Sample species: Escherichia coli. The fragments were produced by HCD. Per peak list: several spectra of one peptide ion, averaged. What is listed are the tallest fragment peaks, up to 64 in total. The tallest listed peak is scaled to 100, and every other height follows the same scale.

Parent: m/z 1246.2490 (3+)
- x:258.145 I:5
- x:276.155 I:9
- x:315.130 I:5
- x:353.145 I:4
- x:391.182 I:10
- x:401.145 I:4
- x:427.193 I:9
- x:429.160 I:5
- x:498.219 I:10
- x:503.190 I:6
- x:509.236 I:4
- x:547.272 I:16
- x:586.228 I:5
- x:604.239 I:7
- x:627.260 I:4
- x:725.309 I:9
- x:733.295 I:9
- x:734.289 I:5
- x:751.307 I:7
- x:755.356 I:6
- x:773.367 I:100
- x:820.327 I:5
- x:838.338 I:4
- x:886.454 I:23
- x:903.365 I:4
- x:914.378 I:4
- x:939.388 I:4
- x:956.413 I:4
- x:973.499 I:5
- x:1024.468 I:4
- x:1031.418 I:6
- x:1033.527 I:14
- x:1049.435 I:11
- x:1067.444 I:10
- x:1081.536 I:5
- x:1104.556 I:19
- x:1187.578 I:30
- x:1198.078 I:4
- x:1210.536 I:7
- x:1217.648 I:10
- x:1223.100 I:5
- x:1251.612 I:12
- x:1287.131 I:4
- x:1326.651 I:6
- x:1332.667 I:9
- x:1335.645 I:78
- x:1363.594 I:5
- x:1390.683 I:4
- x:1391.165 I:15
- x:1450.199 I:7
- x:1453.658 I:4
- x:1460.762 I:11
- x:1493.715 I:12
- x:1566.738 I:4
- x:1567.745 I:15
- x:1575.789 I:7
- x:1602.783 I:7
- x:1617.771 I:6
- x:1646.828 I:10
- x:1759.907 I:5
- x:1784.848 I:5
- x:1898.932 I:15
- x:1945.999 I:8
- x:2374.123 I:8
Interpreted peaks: 258.145 is y2-H2O; 276.155 is y2; 315.130 is b3; 391.182 is y3; 429.160 is internal PDTD; 498.219 is internal PEGVD; 503.190 is b5; 509.236 is internal PAGAPD; 547.272 is y5; 586.228 is b6-H2O; 604.239 is b6; 627.260 is internal PEGVDE; 733.295 is b7-H2O; 734.289 is b7-H2O isotope; 751.307 is b7; 755.356 is y7-H2O; 773.367 is y7; 820.327 is b8-H2O; 838.338 is b8; 886.454 is y8; 939.388 is b9; 973.499 is y17^2+; 1033.527 is y9; 1049.435 is b10-H2O; 1067.444 is b10; 1081.536 is y19^2+; 1104.556 is y10; 1187.578 is y21^2+; 1217.648 is y11; 1223.100 is y22^2+; 1251.612 is y23^2+; 1287.131 is y24^2+; 1326.651 is y25-H2O^2+; 1332.667 is y12; 1335.645 is y25^2+; 1363.594 is b14; 1390.683 is y26-H2O^2+; 1391.165 is y26-NH3^2+; 1450.199 is y27^2+; 1460.762 is y13; 1493.715 is y28^2+; 1575.789 is y14; 1617.771 is y30^2+; 1646.828 is y15; 1759.907 is y16; 1945.999 is y17; 2374.123 is y21
Candidate: GQEGMTFSTQPAGAPDTDWLADKDIAFLPEGVDEK - 0.99
Monoisotopic mass: 3735.7250 Da
Share of listed intensity explained: 84%
Bonds covered: 26 of 34
Protein match: Toxin-antitoxin biofilm protein TabA (tabA, P0AF96)
Location: 76-110
Protein's organism: Escherichia coli
Residues whose order the peaks leave open: G1-E3, G4-M5, P15-D16, T17-D18, P29-E30, G31-V32, E34-K35